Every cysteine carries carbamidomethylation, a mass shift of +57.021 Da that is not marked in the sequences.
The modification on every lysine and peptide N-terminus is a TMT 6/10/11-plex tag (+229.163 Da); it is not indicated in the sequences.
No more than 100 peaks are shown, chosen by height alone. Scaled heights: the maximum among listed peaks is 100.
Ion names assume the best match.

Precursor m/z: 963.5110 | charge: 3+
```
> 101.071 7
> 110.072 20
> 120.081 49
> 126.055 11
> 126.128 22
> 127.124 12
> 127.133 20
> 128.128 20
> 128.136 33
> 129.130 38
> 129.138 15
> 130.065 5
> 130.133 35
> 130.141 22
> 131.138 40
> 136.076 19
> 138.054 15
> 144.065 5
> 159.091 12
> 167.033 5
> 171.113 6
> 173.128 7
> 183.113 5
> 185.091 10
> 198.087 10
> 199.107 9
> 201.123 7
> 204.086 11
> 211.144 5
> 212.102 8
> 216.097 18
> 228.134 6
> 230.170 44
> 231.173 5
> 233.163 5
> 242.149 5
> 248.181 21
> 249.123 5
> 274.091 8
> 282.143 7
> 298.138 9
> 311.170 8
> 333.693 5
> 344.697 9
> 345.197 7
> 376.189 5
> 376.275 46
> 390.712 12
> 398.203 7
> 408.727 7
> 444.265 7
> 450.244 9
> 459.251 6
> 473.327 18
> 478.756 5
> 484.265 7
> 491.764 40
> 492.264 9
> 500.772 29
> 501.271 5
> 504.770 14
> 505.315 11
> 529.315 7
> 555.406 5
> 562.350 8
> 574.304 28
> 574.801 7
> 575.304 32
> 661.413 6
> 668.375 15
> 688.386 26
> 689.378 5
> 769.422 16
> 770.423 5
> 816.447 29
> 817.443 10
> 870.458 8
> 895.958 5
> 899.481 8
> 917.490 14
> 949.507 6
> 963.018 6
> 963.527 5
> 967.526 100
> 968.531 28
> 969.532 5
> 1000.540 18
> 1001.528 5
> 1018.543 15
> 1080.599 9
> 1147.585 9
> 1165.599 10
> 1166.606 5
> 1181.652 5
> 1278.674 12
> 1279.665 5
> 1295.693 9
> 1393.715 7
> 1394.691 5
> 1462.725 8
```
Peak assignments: 376.28 = y1 | 505.32 = y2 | 668.38 = y3 | 769.42 = y4 | 870.46 = y5 | 967.53 = y6 | 484.27 = y6²⁺ | 1080.60 = y7 | 1181.65 = y8 | 1295.69 = y9 | 444.27 = b2 | 575.30 = b3 | 688.39 = b4 | 816.45 = b5 | 917.49 = b6 | 1018.54 = b7 | 1165.60 = b8 | 1278.67 = b9 | 1393.72 = b10 | 949.51 = y6-H2O | 899.48 = b6-H2O | 1000.54 = b7-H2O | 1001.53 = b7-NH3 | 1147.59 = b8-H2O | 1462.73 = b11-H2O | 171.11 = int PT-CO | 173.13 = int SI-CO | 183.11 = int SI-H2O | 198.09 = int NT-H2O | 199.11 = int PT | 201.12 = int SI | 211.14 = int LP | 216.10 = int NT | 228.13 = int IN | 242.15 = int LQ | 249.12 = int TF | 101.07 = immonium Q | 120.08 = immonium F | 136.08 = immonium Y | 230.17 = intact tag | 126.13 = reporter ion | 127.12 = reporter ion | 127.13 = reporter ion | 128.13 = reporter ion | 128.14 = reporter ion | 129.13 = reporter ion | 129.14 = reporter ion | 130.13 = reporter ion | 130.14 = reporter ion | 131.14 = reporter ion | 231.17 = intact tag 13C | 770.42 = y4 13C | 817.44 = b5 13C | 968.53 = y6 13C | 969.53 = y6 13C2 | 1166.61 = b8 13C
Suggested sequence: DVMLQTTFLDSINTLPTTYEK [0.90]
Mods: only the fixed ones
Chemical formula: C124[13C]8H212N26[15N]2O41S
Theoretical neutral mass: 2887.5295 Da
Precursor mass error: -6.3 ppm
Bonds covered: 18 of 20
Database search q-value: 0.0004
Organism: Bos taurus
Residues whose order the peaks leave open: D1-V2, S11-I12

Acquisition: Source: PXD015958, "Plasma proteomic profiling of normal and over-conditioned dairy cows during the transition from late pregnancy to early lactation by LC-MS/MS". The sample was taken from Bos taurus. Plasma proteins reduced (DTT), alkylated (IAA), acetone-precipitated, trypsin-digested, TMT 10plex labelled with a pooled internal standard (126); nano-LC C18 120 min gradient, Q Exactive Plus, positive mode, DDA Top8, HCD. The digestion used trypsin. Spectra from Q Exactive Plus.